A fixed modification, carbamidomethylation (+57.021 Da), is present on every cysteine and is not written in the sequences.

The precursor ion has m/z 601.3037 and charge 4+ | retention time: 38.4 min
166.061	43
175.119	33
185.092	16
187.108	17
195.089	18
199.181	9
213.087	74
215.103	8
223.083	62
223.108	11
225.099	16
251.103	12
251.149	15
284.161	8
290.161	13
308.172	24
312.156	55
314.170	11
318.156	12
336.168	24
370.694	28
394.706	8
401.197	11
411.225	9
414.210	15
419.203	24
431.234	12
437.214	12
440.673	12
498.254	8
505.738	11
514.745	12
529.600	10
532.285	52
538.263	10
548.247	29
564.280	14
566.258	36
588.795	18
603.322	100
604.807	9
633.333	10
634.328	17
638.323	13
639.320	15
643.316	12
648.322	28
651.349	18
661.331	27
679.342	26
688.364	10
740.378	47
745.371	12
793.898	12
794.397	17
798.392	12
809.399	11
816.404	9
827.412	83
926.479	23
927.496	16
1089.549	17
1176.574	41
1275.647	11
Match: (fo)-HGITELHPDVVSYVSHATQQR
Posterior probability: 0.80
Close rivals: HGIT(fo)ELHPDVVSYVSHATQQR, 0.05; another sequence or form, 0.15
The fragments leave the site open.
Source protein: Transcription initiation factor TFIID subunit 4 (TAF4, O00268)
Taxon: Homo sapiens
Fragment ions (best match): 166.061: b1; 175.119: y1; 185.092: int(PD-28); 187.108: int(VS); 195.089: a2; 213.087: int(PD); 215.103: int(DV); 223.083: b2; 223.108: int(SY-28); 225.099: int(SH); 251.103: int(SY); 251.149: int(LH); 308.172: a3; 312.156: int(PDV); 314.170: int(DVV); 318.156: b3-18; 336.168: b3; 370.694: y6(2+); 411.225: int(PDVV); 414.210: y7(2+); 419.203: b4-18; 431.234: y3; 437.214: b4; 498.254: int(PDVVS); 505.738: b9-18(2+); 514.745: b9(2+); 529.600: y14(3+); 532.285: y4; 538.263: a5; 548.247: b5-18; 564.280: b10(2+); 566.258: b5; 588.795: y10(2+); 603.322: y5; 604.807: b11-18(2+); 638.323: y11(2+); 648.322: b12-18(2+); 651.349: a6; 661.331: b6-18; 679.342: b6; 740.378: y6; 745.371: y13(2+); 793.898: y14(2+); 794.397: y14(2+)+i; 798.392: b7-18; 809.399: y7-18; 816.404: b7; 827.412: y7; 926.479: y8; 1089.549: y9; 1176.574: y10; 1275.647: y11

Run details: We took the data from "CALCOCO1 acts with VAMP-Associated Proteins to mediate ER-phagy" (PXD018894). Sample species: Homo sapiens. Conditions of this sample: strain: Flp-In T-REx HEK293; material: cell lysate; genotype: stable expression of EGFP-CALCOCO1; treatment: bait: EGFP-CALCOCO1; extract: GFP immunoprecipitate. Protein cleavage by trypsin. The fragmentation method was HCD, and the measurements were made on Q Exactive.